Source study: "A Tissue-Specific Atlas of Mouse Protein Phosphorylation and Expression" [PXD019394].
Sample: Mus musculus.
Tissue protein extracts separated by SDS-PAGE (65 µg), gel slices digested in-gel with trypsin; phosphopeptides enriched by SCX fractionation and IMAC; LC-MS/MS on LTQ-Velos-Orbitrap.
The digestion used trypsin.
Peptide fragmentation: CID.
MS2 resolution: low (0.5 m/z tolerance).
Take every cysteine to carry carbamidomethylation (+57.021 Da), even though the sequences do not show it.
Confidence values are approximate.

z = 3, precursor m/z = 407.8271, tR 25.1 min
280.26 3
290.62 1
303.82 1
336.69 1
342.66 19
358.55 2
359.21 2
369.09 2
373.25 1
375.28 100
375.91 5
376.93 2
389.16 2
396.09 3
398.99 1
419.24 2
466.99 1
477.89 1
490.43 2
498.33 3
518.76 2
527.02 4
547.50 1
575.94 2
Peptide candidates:
  AGS[Phospho]RLS[Phospho]AEDR [99%]
Bond coverage: 0 of 9
Protein match: Syntaxin-12 (Stx12, Q9ER00)
Location: 137-146
What each peak is:
280.26	y5-H3PO4^2
375.28	p-H3PO4^3
498.33	y8-H3PO4^2
527.02	y9-H3PO4^2